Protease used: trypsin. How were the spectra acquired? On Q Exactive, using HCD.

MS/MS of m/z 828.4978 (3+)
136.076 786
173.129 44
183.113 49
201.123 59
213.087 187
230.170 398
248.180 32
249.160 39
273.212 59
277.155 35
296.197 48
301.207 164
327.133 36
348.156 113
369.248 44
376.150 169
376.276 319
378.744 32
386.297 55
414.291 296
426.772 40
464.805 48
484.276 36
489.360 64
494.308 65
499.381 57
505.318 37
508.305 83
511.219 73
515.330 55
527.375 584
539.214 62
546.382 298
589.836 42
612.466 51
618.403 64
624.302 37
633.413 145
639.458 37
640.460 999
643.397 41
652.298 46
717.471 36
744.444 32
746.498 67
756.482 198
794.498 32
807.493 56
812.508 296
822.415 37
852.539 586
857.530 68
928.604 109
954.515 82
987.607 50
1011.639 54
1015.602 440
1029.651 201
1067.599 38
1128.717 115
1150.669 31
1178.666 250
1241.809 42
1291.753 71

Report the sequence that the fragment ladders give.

Precursor record: m/z 828.4978 | charge 3+ | neutral mass 2482.472 Da.

y ions read from the C-terminal end; the starting point is water plus a proton (19.018):
y1 376.276: +357.258 = K(+229.16)
y2 489.360: +113.084 = L/I
y3 546.382: +57.022 = G
y4 633.413: +87.031 = S
y5 746.498: +113.085 = L/I
Whole peptide (MH+) minus the last y ion: 1736.98 = a stretch that the mass alone does not identify

b ladder from the N-terminus, baseline proton = 1.007:
b1 301.207: +300.200 = A with the terminal +229.16
b2 414.291: +113.084 = L/I
b3 527.375: +113.084 = L/I
b4 640.460: +113.085 = L/I
b6 852.539: +212.079 = a gap consistent with D + P
b7 1015.602: +163.063 = Y
b8 1178.666: +163.064 = Y
b9 1291.753: +113.087 = L/I

Across the two ladders, b 1291.753 to the complement of y 746.498: 446.24 = a stretch that the mass alone does not identify

What the steps support is [TMT6plex]-ALLL[212.079]YYL[446.24]LSGLK[TMT6plex]; they leave the rest open. Leu and Ile weigh the same, so both are written L.

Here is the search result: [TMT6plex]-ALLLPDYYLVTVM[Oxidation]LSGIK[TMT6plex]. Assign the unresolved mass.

PD weighs 212.080, for the gap of 212.079.
VTVM[Oxidation] weighs 446.220, for the gap of 446.24.
Peptide mass: 2482.453 Da (calculated).

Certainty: 0.90
Interpreted peaks:
640.460 → b(4)
136.076 → Y immonium
852.539 → b(6)
527.375 → b(3)
1015.602 → b(7)
230.170 → intact tag
376.276 → y(1)
546.382 → y(3)
414.291 → b(2)
1178.666 → b(8)
1029.651 → y(8)-CH4SO
213.087 → int. PD
376.150 → int. PDY
301.207 → b(1)
633.413 → y(4)
1128.717 → y(9)-CH4SO
928.604 → y(7)-CH4SO
1291.753 → b(9)
746.498 → y(5)
489.360 → y(2)
539.214 → int. PDYY
273.212 → a(1)
201.123 → int. VT
499.381 → a(3)
386.297 → a(2)
612.466 → a(4)
987.607 → a(7)
183.113 → int. VT-H2O
652.298 → int. PDYYL
173.129 → int. VT-CO
1241.809 → y(10)-CH4SO
249.160 → int. YL-CO
327.133 → int. YY
277.155 → int. YL
1150.669 → a(8)